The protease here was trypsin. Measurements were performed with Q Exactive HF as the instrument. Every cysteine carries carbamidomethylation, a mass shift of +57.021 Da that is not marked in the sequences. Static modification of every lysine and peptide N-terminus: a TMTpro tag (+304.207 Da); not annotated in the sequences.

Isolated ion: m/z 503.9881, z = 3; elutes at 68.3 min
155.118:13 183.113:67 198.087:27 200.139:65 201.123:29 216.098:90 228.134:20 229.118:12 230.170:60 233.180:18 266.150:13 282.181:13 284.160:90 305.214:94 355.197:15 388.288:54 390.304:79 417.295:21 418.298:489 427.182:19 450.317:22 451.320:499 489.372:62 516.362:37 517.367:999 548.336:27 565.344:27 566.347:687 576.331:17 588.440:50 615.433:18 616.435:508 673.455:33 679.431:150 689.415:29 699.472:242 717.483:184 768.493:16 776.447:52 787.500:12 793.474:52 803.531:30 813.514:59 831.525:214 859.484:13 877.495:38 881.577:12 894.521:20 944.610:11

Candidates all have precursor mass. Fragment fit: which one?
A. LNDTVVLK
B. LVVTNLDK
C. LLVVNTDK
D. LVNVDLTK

Result: B, LVVTNLDK. The b and y ions that match come to 2 for A, 11 for B, 4 for C and 3 for D.

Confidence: 99%
Ion assignments:
ion	m/z
y1	451.320
y2	566.347
y3	679.431
y4	793.474
y5	894.521
b1	418.298
b2	517.367
b3	616.435
b4	717.483
b5	831.525
b6	944.610
y2-H2O	548.336
y4-NH3	776.447
y5-NH3	877.495
b4-H2O	699.472
b5-H2O	813.514
a1	390.304
a2	489.372
a3	588.440
a5	803.531
int VT-H2O	183.113
int TN-H2O	198.087
int NL-CO	200.139
int VT	201.123
int TN	216.098
int NL	228.134
int LD	229.118
cleaved tag	305.214